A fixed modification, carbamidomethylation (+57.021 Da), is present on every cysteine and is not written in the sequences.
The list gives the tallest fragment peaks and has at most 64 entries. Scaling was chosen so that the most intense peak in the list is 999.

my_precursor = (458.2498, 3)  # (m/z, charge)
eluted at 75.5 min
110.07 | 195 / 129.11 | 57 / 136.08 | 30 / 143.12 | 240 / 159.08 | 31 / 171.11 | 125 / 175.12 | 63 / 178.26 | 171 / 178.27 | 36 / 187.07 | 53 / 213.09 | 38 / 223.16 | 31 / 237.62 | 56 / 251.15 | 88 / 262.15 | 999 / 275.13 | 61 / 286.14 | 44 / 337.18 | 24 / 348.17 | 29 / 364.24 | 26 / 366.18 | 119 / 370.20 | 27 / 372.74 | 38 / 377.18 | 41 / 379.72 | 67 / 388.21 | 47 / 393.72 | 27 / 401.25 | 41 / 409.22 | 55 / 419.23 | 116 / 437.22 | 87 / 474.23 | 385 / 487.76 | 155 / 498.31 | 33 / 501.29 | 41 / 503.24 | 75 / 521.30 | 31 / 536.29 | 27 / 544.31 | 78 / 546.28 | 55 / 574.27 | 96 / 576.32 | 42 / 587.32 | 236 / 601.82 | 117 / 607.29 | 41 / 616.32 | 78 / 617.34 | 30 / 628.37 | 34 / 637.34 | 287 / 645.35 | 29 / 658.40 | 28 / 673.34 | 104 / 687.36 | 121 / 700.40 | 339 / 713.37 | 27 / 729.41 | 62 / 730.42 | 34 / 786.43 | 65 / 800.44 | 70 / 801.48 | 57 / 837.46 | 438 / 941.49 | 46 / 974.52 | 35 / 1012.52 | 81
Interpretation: VADIHHLLPDSR
Estimated probability: 0.99
Other possibilities: none in contention
Chemical formula: C60H97N19O18; Matched intensity: 76%; Backbone bonds with an ion: 11 of 11; From protein: prephenate dehydratase (pheA, Q2KDY0); Position in protein: 64-75; Observed mass: 1371.728 Da; Residues whose order the peaks leave open: none
What each peak is:
| m/z | ion |
|---|---|
| 262.15 | y2 |
| 837.46 | y7 |
| 474.23 | y4 |
| 700.40 | y6 |
| 637.34 | y11++ |
| 143.12 | a2 |
| 587.32 | y5 |
| 110.07 | H immonium |
| 487.76 | y8++ |
| 171.11 | b2 |
| 366.18 | internal DIH |
| 601.82 | y10++ |
| 419.23 | y7++ |
| 673.34 | b6 |
| 251.15 | internal IH |
| 437.22 | internal ADIH |
| 544.31 | y9++ |
| 503.24 | internal DIHH |
| 786.43 | b7 |
| 175.12 | y1 |
| 275.13 | internal HH |
| 237.62 | y4++ |
| 187.07 | internal AD |
| 388.21 | internal IHH |
| 286.14 | b3 |
| 377.18 | y3 |
| 501.29 | internal IHHL |
| 213.09 | internal PD |
| 974.52 | y8 |
| 159.08 | internal AD-CO |
| 223.16 | internal IH-CO |
| 645.35 | a6 |
| 393.72 | b7++ |
| 536.29 | b5 |
| 364.24 | internal HLL |
| 337.18 | b6++ |

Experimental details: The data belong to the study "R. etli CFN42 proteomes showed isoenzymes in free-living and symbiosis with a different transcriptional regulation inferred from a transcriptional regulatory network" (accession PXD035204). The sample was prepared from Rhizobium etli CFN 42. Sample conditions: strain: CFN42; material: free-living cells; setting: free-living culture; time: 6 h growth; medium: minimal medium with ammonium chloride and succinate. The proteins had been digested by trypsin. Instrument: LTQ (fragmentation by HCD).